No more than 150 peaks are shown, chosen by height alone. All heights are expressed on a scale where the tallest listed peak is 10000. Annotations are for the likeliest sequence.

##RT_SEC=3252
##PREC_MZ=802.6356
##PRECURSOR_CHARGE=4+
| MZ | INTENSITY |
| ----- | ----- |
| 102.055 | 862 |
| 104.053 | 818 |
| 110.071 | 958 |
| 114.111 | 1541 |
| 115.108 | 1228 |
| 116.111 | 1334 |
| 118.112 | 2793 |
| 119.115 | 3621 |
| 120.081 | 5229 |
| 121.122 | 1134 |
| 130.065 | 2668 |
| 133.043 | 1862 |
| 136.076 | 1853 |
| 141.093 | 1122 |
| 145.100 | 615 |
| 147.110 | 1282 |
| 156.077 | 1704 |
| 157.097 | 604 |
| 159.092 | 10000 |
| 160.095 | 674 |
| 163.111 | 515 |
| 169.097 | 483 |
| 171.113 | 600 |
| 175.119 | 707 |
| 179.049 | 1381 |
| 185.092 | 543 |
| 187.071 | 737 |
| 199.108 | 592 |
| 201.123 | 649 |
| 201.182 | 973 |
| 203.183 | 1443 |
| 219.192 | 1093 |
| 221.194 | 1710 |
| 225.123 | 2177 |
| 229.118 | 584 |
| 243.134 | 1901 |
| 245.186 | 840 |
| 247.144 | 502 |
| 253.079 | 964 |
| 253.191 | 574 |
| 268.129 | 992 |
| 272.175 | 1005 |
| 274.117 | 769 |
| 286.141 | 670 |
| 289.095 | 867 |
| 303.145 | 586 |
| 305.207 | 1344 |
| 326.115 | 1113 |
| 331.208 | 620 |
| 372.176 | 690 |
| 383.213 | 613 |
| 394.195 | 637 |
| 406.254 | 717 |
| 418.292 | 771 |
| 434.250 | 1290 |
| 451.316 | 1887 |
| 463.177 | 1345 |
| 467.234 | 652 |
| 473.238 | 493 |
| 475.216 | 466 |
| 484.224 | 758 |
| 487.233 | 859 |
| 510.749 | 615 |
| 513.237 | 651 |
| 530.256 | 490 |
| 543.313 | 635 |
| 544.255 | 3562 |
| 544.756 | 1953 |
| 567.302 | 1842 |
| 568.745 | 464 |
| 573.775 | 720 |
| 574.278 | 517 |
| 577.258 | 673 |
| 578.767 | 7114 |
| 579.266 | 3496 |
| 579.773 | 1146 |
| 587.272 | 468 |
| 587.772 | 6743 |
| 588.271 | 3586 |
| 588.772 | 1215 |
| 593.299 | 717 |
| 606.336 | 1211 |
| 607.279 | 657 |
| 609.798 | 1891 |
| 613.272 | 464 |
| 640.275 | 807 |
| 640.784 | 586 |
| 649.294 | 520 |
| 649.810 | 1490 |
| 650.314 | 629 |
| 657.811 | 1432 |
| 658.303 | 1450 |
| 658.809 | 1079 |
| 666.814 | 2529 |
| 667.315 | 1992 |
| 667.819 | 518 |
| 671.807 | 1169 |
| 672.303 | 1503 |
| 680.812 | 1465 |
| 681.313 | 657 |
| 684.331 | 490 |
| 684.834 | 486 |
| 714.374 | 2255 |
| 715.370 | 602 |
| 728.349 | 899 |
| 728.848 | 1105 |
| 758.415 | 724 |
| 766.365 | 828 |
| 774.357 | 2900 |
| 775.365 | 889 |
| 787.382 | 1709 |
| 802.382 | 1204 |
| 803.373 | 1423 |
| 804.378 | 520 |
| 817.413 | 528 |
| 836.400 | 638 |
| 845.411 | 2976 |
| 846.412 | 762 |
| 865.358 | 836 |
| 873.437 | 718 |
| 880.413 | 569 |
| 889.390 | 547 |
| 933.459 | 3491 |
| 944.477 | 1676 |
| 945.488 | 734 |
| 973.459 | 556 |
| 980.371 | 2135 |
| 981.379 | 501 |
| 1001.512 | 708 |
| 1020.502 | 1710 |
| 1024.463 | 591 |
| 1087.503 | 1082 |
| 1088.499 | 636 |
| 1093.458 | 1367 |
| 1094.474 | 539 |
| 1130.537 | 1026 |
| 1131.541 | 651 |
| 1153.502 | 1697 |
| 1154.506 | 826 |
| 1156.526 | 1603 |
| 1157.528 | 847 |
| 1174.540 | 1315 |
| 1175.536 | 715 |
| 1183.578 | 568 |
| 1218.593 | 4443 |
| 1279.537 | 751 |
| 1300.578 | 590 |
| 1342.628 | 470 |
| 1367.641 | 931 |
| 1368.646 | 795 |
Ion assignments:
y1: 179.049
y2: 326.115
y3: 758.415
y4: 873.437
y5: 1020.502
y5^2+: 510.749
y6: 1183.578
y8: 1367.641
y8^2+: 684.331
b1: 434.250
b3: 606.336
b4: 766.365
b5: 880.413
b7: 1024.463
b8: 1153.502
b9: 1300.578
a1: 406.254
imm. E: 102.055
imm. C(cam): 133.043
imm. Y: 136.076
tag reporter: 114.111
tag reporter: 115.108
tag reporter: 116.111
tag reporter: 118.112
tag reporter: 119.115
tag reporter: 121.122
y8^2+ M+1: 684.834
b8 M+1: 1154.506
y8 M+1: 1368.646
Top hit: [+304.2054]-ETAC[+57.0215]NSGEFVVDLNPSYFDK[+304.2054]FC[+57.0215] (90%)
Calculated monoisotopic mass: 3206.5150 Da
Precursor error: -0.5 ppm
Share of listed intensity explained: 17%
Backbone bonds with an ion: 14 of 21
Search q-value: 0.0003
Species: Penaeus vannamei
Observed mass: 3206.513 Da
Order not fixed by the main ion series: T2-A3, S6-G7, V10-N14, P15-S16

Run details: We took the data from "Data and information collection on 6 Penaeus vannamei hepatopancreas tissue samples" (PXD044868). Organism(s): Penaeus vannamei. Experimental condition: material: hepatopancreas; treatment: white spot syndrome virus infection; time: 12 h post infection. Digestion: trypsin. MS/MS acquired on Q Exactive HF.